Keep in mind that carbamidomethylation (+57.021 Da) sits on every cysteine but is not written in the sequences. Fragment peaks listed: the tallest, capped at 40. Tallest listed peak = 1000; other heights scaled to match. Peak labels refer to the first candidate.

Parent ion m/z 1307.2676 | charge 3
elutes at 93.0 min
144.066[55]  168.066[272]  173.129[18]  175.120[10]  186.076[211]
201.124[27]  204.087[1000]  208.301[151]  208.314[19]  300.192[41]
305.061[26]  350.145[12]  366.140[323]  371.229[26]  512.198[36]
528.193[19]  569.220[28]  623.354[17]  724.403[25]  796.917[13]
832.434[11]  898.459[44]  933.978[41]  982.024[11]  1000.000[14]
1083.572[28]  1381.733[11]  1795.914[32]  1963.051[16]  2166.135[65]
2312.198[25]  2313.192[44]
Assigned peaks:
m/z 175.120: y1 +R
m/z 623.354: y5
m/z 724.403: y6 +T
m/z 796.917: y15++
m/z 832.434: y16++ +A
m/z 201.124: b2 +TV
m/z 300.192: b3 +V
m/z 371.229: b4 +A
m/z 173.129: a2
m/z 144.066: HexNAc fragment oxonium
m/z 168.066: HexNAc-2H2O oxonium
m/z 186.076: HexNAc-H2O oxonium
m/z 204.087: HexNAc oxonium
m/z 366.140: HexHexNAc oxonium
m/z 512.198: HexHexNAcFuc oxonium
m/z 528.193: Hex2HexNAc oxonium
m/z 982.024: Y0++
m/z 1083.572: Y1++
m/z 1963.051: Y0
m/z 2166.135: Y1
m/z 2312.198: Y1+Fuc
m/z 2313.192: Y1+Fuc iso1
Interpretation: TVVAPSTEGGLNLTSTFLR with an N-glycan of about 1956 Da, composition not settled, taking the precursor as the M+1 isotope peak 0.90

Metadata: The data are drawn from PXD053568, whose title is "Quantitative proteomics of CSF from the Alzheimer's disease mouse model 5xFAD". This one is from Mus musculus. Sample conditions: material: cerebrospinal fluid. The protein sample was treated with trypsin for digestion. Instrument = Q Exactive HF; fragmentation = HCD.